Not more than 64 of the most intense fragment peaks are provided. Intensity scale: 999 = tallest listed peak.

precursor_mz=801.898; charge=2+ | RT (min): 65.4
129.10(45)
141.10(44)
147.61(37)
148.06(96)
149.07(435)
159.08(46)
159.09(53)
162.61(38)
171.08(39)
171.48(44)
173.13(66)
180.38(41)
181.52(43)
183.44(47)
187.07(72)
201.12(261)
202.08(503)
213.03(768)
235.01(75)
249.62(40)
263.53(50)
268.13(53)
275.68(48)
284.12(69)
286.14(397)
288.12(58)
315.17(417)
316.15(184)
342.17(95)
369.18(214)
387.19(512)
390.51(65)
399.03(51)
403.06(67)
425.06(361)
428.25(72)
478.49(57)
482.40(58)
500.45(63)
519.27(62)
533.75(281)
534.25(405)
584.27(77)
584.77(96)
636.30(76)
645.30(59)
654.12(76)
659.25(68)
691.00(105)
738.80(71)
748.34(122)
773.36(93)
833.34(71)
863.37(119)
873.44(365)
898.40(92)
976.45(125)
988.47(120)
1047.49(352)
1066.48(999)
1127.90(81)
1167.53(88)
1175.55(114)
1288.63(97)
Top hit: SNIIQALDAEQMNR
ID confidence: high, 99%
Theoretical neutral mass: 1601.7832 Da | Explained intensity: 19% | Bonds covered: 7 of 13 | Protein match: Large ribosomal subunit protein bL19 (rplS, A0A2K8UF92) | Residues: 2-15 | Precursor neutral mass: 1601.781 Da
Interpreted peaks:
748.34 y6
863.37 y7
976.45 y8
1047.49 y9
1175.55 y10
1288.63 y11
202.08 b2
315.17 b3
428.25 b4

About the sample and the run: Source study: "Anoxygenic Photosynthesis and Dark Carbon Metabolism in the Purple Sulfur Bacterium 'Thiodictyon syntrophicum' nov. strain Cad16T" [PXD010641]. Derived from Candidatus Thiodictyon syntrophicum str. Cad16. Enzyme used for proteolysis: trypsin. The fragmentation method was HCD, and the measurements were made on Q Exactive.